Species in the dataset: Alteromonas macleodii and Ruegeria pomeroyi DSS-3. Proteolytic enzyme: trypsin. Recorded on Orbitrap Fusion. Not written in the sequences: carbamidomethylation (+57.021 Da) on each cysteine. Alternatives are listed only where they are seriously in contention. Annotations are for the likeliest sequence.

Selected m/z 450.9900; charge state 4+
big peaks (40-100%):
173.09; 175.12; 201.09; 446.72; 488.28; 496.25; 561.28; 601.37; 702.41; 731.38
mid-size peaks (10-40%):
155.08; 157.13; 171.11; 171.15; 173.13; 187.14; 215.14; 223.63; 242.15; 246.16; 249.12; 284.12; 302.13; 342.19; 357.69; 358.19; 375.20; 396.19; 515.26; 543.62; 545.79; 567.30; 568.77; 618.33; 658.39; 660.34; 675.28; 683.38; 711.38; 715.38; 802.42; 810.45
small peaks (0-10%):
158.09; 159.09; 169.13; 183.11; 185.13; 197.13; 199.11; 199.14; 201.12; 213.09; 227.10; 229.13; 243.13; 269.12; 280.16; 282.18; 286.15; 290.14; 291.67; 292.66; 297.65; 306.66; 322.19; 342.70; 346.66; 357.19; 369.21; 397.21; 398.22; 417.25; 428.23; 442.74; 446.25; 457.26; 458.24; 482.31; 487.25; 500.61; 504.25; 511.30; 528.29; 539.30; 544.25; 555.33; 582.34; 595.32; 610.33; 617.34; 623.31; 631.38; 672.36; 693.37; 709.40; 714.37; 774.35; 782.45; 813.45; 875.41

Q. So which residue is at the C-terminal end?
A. Arginine, symbol R.

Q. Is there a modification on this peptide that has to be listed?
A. No modification to report.

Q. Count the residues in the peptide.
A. Peptide length = 16 residues.

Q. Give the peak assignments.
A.
y1 +R: 175.12
y2 +D: 290.14
y3 +R: 446.25
y3++: 223.63
y4 +D: 561.28
y5++ +M: 346.66
y6++ +V: 396.19
y7++ +T: 446.72
y8++ +V: 496.25
y9++ +V: 545.79
y10++ +V: 595.32
y12++ +GP: 672.36
y13+++ +R: 500.61
y14+++ +E: 543.62
y15+++ +A: 567.30
b2 +TA: 173.09
b3 +E: 302.13
b4 +R: 458.24
b5 +G: 515.26
b6++ +P: 306.66
b7 +V: 711.38
b8 +V: 810.45
y1-NH3: 158.09
y3-H2O: 428.23
y4-NH3: 544.25
y5-NH3: 675.28
y6-NH3: 774.35
y7-NH3: 875.41
y8-H2O++: 487.25
b2-H2O: 155.08
b3-H2O: 284.12
b6-H2O++: 297.65
b7-H2O: 693.37
a7: 683.38
a8: 782.45
internal AER: 357.19

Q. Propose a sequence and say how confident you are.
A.
  TAERGPVVVTVMDRDR	secure, 99%
Another precursor seems to contribute: VAAVWEAR (2+), giving b2 171.11, b3 242.15, y2 246.16, y3 375.20, y5 660.34, y6 731.38, y7 802.42